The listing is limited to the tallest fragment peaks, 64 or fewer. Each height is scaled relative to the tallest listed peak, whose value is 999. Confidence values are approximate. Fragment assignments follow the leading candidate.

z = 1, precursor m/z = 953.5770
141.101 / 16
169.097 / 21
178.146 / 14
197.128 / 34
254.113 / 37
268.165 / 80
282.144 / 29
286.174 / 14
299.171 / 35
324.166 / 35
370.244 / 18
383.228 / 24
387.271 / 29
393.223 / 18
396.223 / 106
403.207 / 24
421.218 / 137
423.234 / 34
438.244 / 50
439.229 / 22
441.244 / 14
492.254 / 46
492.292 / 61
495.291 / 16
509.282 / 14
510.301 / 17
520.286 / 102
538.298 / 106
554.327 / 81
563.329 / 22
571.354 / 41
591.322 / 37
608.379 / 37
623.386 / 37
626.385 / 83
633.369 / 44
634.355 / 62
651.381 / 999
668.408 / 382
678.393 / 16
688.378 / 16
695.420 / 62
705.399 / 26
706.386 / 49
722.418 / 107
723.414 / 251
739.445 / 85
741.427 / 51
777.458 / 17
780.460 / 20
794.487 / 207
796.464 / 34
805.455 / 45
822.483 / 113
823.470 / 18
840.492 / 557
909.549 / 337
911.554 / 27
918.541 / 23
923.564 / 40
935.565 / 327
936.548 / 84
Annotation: y3 387.271; y5 571.354; y6 668.408; y7 739.445; y8 840.492; b3 286.174; b4 383.228; b7 723.414; b8 822.483; y5-NH3 554.327; y6-NH3 651.381; y7-NH3 722.418; y8-NH3 823.470; b7-H2O 705.399; b7-NH3 706.386; b8-NH3 805.455; a7 695.420; a8 794.487; parent-H2O 935.565; parent-NH3 936.548; int. AP-CO 141.101; int. AP 169.097; int. PPS 282.144; int. PPSR 438.244
What it could be:
* ITAPPSRVL: 99%
Modifications: none
Molecular formula: C43H76N12O12
Monoisotopic mass: 952.5706 Da
Share of listed intensity explained: 66%
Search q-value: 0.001
From protein: Stearoyl-CoA desaturase (SCD, O00767)
Location: 20-28
Species: Homo sapiens
Observed mass: 952.570 Da
Order taken from the database: P5-S6

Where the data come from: The material is from Homo sapiens. Digestion enzyme: none used. Mass spectrometer used: Orbitrap Fusion Lumos.